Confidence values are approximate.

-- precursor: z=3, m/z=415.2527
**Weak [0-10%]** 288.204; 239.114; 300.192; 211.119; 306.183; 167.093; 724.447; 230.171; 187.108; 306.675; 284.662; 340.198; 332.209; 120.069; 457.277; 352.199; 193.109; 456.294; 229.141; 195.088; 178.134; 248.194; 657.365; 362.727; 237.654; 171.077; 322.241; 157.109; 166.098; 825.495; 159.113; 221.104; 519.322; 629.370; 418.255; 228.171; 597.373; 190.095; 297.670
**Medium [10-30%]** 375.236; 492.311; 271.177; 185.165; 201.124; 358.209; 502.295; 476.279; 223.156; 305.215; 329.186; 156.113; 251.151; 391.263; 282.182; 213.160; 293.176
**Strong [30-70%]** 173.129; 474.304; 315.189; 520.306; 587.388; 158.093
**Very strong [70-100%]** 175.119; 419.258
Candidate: [TMTpro]-NTHLVSLR
Confidence in the match: 99%
Alternatives: none
Modified residues: a TMTpro tag on the N-terminus | Chemical formula: C48[13C]7H95N15[15N]2O15 | Theoretical neutral mass: 1242.7369 Da | Error: -0.5 ppm | Matched intensity: 80% | Species: Rattus norvegicus | Observed mass: 1242.736 Da
Identified fragments: y1-H2O (157.109); y1-NH3 (158.093); VS-CO internal (159.113); SL-CO internal (173.129); y1 (175.119); LV-CO internal (185.165); VS internal (187.108); SL internal (201.124); TH-CO internal (211.119); LV internal (213.160); TH-H2O internal (221.104); HL-CO internal (223.156); y4-NH3(2+) (229.141); y4(2+) (237.654); TH internal (239.114); HL internal (251.151); y2-NH3 (271.177); LVS-H2O internal (282.182); y2 (288.204); LVS internal (300.192); tag ion (305.215); b3(2+) (329.186); THL internal (352.199); y3-NH3 (358.209); y6(2+) (362.727); y3 (375.236); a1 (391.263); b1 (419.258); y4-H2O (456.294); y4-NH3 (457.277); y4 (474.304); a2 (492.311); b2-H2O (502.295); b2 (520.306); y5 (587.388); a3 (629.370); b3 (657.365); y6 (724.447); y7 (825.495)

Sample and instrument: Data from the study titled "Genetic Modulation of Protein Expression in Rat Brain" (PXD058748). Species sampled: Rattus norvegicus. Sample conditions: material: whole brain. Protein digestion was performed with trypsin. Mass spectrometer: Orbitrap Fusion. Fragmentation method: HCD.